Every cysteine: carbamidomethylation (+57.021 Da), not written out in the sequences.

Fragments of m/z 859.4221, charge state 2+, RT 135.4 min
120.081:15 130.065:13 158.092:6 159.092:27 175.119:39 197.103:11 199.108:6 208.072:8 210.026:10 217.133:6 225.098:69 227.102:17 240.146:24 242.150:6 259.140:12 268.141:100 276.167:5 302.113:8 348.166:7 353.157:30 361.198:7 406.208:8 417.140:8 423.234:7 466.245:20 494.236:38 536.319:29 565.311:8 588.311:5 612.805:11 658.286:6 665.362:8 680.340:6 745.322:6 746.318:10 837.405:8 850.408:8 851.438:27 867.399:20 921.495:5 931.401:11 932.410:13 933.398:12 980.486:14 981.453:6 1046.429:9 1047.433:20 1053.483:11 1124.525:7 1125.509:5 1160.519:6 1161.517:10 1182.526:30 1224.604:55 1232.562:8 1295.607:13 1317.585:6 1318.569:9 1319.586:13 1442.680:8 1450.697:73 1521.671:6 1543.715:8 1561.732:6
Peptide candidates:
1. (pyro)-QRPEPFEWELFTR, 99%
Modified residues: cyclisation to pyroglutamate on the N-terminus
Formula: C81H112N20O22
Precursor mass error: +2.1 ppm
Matched intensity: 61%
Cleavages seen: 9 of 12
Source protein: Uncharacterized protein (LtaPh_2719700, A0A640KKQ5)
Residues: 570-582
Taxon: Leishmania tarentolae
Observed mass: 1716.830 Da
Order not fixed by the main ion series: Q1-R2, P3-E4, P5-F6
Fragment assignments: 120.08 [imm. F]; 158.09 [y1-NH3]; 159.09 [imm. W]; 175.12 [y1]; 199.11 [int. PE-CO]; 227.10 [int. PE]; 240.15 [a2]; 259.14 [y2-NH3]; 268.14 [b2]; 276.17 [y2]; 348.17 [b3-NH3]; 406.21 [y3-NH3]; 423.23 [y3]; 494.24 [b4]; 536.32 [y4]; 612.81 [y9^2+]; 665.36 [y5]; 850.41 [precursor-H2O^2+]; 851.44 [y6]; 867.40 [b7]; 980.49 [y7]; 1053.48 [b8]; 1182.53 [b9]; 1224.60 [y9]; 1295.61 [b10]; 1442.68 [b11]; 1450.70 [y11]; 1543.72 [b12]

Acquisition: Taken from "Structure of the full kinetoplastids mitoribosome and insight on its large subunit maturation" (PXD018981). Species in the dataset: Leishmania tarentolae and Trypanosoma cruzi cruzi. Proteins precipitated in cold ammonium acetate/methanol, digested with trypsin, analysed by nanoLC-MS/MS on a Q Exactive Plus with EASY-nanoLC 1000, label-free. Proteins were digested with trypsin. These are HCD spectra.